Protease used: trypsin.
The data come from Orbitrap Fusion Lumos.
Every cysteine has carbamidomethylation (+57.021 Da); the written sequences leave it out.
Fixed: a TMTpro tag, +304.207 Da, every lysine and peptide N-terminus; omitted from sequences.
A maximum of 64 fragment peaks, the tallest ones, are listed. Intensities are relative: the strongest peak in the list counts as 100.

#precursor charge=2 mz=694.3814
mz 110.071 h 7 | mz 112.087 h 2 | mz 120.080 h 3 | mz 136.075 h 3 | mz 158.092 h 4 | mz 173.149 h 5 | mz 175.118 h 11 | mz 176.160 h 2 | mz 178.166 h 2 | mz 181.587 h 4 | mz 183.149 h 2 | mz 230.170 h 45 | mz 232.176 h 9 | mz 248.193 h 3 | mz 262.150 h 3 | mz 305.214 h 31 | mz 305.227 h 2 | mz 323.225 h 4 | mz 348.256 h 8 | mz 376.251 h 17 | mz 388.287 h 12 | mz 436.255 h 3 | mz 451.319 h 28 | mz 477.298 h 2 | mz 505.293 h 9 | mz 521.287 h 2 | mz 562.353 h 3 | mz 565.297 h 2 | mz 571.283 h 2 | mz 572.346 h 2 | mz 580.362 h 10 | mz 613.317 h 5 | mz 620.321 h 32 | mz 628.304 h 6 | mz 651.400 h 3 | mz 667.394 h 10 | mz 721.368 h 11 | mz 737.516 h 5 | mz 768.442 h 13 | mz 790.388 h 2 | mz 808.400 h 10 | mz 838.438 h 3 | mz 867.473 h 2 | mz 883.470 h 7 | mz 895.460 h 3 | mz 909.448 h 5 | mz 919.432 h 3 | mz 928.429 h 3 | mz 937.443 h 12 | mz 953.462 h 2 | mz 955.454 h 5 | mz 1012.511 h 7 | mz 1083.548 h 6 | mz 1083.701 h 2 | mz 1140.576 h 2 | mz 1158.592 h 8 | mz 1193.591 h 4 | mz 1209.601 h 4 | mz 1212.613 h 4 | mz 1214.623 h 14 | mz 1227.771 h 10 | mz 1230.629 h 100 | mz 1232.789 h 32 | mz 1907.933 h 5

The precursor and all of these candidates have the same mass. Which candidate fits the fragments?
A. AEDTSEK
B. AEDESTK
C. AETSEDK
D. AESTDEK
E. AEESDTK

Choose A, AEDTSEK. Ion matches (b and y): 12 for A, 8 for B, 6 for C, 8 for D and 8 for E.

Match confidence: 0.99
Interpreted peaks: 451.319 is y1 | 580.362 is y2 | 667.394 is y3 | 768.442 is y4 | 883.470 is y5 | 1012.511 is y6 | 376.251 is b1 | 505.293 is b2 | 620.321 is b3 | 721.368 is b4 | 808.400 is b5 | 937.443 is b6 | 562.353 is y2-H2O | 790.388 is b5-H2O | 919.432 is b6-H2O | 348.256 is a1 | 477.298 is a2 | 909.448 is a6 | 305.214 is tag ion